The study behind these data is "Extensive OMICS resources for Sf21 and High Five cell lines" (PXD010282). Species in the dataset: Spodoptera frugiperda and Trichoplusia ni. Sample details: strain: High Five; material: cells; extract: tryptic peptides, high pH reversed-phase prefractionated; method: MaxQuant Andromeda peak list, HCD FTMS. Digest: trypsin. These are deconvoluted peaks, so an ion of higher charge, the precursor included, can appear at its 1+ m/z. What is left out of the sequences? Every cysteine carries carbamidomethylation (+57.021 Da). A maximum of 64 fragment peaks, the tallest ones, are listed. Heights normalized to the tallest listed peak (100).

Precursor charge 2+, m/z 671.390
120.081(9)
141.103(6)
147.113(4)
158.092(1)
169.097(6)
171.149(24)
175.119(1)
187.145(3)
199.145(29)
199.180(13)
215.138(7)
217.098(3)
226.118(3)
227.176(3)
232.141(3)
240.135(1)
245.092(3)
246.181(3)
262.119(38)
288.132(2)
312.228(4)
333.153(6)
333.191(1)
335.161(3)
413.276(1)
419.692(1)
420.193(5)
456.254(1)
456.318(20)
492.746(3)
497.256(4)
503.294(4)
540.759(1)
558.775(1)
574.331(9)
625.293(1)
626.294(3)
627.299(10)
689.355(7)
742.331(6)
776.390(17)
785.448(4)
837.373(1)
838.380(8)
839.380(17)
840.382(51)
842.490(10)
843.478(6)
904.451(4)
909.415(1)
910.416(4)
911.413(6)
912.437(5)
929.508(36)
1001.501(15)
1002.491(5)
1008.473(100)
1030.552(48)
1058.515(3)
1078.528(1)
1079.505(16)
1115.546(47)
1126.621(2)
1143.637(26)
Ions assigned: 147.113 [y1 +K], 246.181 [y2 +V], 456.318 [y4 +PI], 785.448 [y7 +SNQ], 929.508 [y9 +SG], 1030.552 [y10 +T], 1143.637 [y11 +I], 199.145 [b2 +VV], 312.228 [b3 +I], 413.276 [b4 +T], 456.254 [y9-H2O++], 1126.621 [y11-NH3], 171.149 [a2]
Plausible peptides:
1) VVITSGSNQPIVK [99%]
PTMs: none
Share of listed intensity explained: 29%
Cleavages seen: 7 of 12
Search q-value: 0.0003
Precursor neutral mass: 1340.765 Da
Residues the ladder does not order: S5-G6, S7-Q9, P10-I11